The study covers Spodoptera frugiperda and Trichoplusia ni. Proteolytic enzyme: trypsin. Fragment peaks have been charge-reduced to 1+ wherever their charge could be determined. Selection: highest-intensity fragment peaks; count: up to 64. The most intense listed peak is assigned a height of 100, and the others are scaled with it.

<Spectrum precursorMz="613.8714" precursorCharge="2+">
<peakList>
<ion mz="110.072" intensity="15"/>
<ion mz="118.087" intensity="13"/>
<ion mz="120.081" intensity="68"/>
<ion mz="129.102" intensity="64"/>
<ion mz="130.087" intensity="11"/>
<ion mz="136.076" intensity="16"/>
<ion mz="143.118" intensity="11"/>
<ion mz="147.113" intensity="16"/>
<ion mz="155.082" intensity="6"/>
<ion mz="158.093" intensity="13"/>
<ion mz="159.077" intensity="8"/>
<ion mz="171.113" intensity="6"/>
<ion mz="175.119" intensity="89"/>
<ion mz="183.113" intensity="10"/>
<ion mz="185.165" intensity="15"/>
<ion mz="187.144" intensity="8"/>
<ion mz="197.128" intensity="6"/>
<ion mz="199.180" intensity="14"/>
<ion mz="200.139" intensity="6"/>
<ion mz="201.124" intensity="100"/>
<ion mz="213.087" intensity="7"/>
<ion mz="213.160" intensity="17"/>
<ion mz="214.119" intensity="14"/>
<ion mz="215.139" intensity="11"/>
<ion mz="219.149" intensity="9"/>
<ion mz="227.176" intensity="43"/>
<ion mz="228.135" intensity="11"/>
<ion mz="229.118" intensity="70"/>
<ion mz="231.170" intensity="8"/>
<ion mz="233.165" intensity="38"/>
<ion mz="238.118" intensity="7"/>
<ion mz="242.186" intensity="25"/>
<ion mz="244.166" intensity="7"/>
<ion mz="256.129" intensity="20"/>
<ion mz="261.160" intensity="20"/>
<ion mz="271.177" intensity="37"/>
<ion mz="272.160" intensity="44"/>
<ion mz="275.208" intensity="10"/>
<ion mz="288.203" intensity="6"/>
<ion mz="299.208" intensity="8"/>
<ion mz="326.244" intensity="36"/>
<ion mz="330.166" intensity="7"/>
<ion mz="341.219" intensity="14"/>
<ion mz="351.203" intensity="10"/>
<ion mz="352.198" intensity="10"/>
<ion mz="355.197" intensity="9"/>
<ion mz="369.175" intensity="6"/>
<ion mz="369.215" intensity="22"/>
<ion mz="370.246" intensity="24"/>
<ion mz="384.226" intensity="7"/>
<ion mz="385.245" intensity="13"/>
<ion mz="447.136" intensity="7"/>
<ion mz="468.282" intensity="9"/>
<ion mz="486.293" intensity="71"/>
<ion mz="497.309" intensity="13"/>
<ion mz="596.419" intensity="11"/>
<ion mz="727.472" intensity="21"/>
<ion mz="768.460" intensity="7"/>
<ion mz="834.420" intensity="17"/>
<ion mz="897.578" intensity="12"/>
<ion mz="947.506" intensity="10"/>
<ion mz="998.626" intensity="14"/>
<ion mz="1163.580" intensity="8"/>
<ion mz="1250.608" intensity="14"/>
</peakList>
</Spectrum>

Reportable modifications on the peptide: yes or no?
None.

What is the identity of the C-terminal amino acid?
Valine (V)

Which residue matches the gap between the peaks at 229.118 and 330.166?
Measured gap 101.048 versus residue mass 101.048: a match to threonine (T).

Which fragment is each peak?
m/z 118.09: y1
m/z 231.17: y2
m/z 486.29: y5
m/z 727.47: y7
m/z 897.58: y9
m/z 998.63: y10
m/z 229.12: b2
m/z 330.17: b3
m/z 213.16: y2-18
m/z 468.28: y5-18
m/z 369.18: b4-18
m/z 201.12: a2
m/z 238.12: internal PGT-18
m/z 256.13: internal PGT
m/z 272.16: internal TGI
m/z 369.22: internal PGTI
m/z 384.23: internal KPGT
m/z 385.25: internal TGIL

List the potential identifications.
VETGILKPGTIV
Reliability: 99%
Alternative assignments: -

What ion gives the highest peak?
m/z 201.124 is a2: the first 2 residues (VE), charge 1+, minus CO.

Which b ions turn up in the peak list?
b2 and b3.